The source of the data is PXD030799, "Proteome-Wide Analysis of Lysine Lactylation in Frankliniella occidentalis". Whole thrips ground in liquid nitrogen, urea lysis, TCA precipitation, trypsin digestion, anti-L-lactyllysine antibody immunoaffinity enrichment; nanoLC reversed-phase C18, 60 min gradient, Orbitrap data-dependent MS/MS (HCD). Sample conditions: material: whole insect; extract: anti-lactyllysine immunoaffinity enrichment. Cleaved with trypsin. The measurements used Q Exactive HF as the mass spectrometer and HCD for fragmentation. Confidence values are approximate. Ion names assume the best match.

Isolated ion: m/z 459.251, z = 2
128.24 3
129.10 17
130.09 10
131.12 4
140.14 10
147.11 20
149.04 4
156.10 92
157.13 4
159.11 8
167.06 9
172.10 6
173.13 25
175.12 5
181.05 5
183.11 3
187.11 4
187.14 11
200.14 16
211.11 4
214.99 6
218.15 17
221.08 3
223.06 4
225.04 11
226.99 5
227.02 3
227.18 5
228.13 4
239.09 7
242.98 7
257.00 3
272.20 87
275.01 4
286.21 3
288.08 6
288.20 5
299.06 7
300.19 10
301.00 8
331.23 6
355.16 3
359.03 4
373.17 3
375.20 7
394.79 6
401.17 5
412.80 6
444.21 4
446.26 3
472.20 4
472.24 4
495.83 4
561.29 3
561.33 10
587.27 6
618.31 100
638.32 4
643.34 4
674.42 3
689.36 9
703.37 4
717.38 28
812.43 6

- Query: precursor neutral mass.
  Result 916.487 Da; calc: (m/z − 1.00728) × 2.

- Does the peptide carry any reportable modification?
  Yes, this peptide carries lactylation on K1.

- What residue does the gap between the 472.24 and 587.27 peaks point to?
  Spacing 115.03 -> aspartate (D), residue mass 115.03.

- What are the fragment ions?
  y1 (147.11); y2 (218.15); y3 (331.23); y4 (446.26); y5 (561.29); y6 (618.31); y7 (717.38); b2 (300.19); b4 (472.24); b5 (587.27); y1-H2O (129.10); y1-NH3 (130.09); y2-H2O (200.14); a1 (173.13); a2 (272.20); int GDD (288.08); int GDDI (401.17)

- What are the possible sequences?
  K[+72.0211]VGDDIAK - 90%

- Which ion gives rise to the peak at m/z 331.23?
  The m/z 331.23 peak is y3, meaning the last 3 residues (IAK), charge 1+.

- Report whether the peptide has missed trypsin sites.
  Missed cleavages: none.

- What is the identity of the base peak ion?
  The peak at m/z 618.31 is the ion y6, which here means the last 6 residues (GDDIAK), charge 1+.